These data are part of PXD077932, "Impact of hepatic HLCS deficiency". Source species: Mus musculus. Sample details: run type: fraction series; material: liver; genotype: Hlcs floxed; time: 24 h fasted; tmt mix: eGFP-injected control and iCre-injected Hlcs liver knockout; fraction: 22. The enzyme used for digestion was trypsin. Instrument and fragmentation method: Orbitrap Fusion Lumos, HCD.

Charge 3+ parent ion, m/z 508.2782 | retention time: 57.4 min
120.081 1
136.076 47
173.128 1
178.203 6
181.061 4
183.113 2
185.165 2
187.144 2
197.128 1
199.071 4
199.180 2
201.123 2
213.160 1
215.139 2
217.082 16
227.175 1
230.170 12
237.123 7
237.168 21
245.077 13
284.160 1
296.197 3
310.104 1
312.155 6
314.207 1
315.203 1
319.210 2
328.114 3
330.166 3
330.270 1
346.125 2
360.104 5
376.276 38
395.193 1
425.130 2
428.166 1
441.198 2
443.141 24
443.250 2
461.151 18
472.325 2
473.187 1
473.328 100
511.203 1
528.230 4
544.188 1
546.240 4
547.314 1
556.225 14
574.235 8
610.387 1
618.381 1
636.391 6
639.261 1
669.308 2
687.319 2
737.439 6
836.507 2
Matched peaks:
376.276: y1
473.328: y2
237.168: y2(2+)
636.391: y3
737.439: y4
836.507: y5
245.077: b2
360.104: b3
461.151: b4
574.235: b5
687.319: b6
618.381: y3-18
443.141: b4-18
556.225: b5-18
669.308: b6-18
217.082: a2
546.240: a5
173.128: int VT-28
183.113: int VT-18
185.165: int IV-28
187.144: int TI-28
197.128: int TI-18
199.180: int II-28
201.123: int VT
213.160: int IV
215.139: int TI
227.175: int II
296.197: int IVT-18
312.155: int DTI-18
314.207: int IVT
328.114: int EDT-18
330.166: int DTI
346.125: int EDT
443.250: int DTII
136.076: Y immonium
230.170: tag ion
Top candidate: DEDTIIVTYPK[TMT6plex]
Estimated confidence: firm
Other contenders: none found
Elemental formula: C66[13C]4H112N13[15N]O23
Monoisotopic mass: 1521.8129 Da
Error: -0.1 ppm
Bonds covered: 9 of 10
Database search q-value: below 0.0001
Source protein: Sulfotransferase 2A8 (Sult2a8, Q8BGL3)
Protein's organism: Mus musculus
Measured neutral mass: 1521.813 Da